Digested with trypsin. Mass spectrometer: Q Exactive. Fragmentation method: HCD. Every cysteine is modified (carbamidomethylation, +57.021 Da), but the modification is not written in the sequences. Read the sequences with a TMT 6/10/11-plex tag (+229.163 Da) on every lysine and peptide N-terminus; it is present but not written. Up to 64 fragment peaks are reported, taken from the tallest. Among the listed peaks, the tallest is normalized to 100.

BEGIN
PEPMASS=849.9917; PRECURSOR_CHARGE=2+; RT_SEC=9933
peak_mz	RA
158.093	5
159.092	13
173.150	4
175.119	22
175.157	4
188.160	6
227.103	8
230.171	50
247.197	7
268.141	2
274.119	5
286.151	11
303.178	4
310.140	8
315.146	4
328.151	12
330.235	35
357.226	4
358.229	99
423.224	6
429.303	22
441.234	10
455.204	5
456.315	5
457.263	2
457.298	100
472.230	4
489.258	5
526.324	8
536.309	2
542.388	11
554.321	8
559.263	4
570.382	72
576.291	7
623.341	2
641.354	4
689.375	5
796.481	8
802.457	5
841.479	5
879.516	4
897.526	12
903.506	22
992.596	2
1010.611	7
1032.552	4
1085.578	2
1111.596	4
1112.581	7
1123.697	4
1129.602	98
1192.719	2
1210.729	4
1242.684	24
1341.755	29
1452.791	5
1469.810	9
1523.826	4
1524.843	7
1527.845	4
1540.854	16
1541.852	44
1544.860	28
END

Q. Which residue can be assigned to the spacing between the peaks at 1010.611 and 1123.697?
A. The distance between the peaks is 113.086, which fits the residue mass of leucine or isoleucine (L/I), 113.084.

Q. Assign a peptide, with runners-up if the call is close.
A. QVIPETLLSWQR [high, 99%]

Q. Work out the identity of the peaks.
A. {"b2": 457.298, "b1": 358.229, "y9": 1129.602, "b3": 570.382, "intact tag": 230.171, "a1": 330.235, "y11": 1341.755, "y10": 1242.684, "a2": 429.303, "y7": 903.506, "y1": 175.119, "immonium W": 159.092, "b6": 897.526, "internal PET": 328.151, "a3": 542.388, "y2-NH3": 286.151, "internal IPET": 441.234, "internal PETLL": 554.321, "internal PET-H2O": 310.140, "internal PE": 227.103, "b5": 796.481, "b7": 1010.611, "y4": 576.291, "y9-NH3": 1112.581, "y3": 489.258, "y6": 802.457, "y1-NH3": 158.093, "prec-NH3(2+)": 841.479, "internal SW": 274.119, "y5": 689.375, "y2": 303.178, "b6-H2O": 879.516, "y3-NH3": 472.230, "y8": 1032.552, "y4-NH3": 559.263, "y9-H2O": 1111.596, "b8": 1123.697, "internal PETLLS": 641.354, "internal WQ": 315.146, "b9": 1210.729, "b9-H2O": 1192.719, "internal ETLL": 457.263, "b7-H2O": 992.596}

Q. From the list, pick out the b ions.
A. b1, b2, b3, b5, b6, b7, b8 and b9.

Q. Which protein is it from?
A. Phospholipase B-like 1 (PLBD1, Q6P4A8), residues 314 to 325.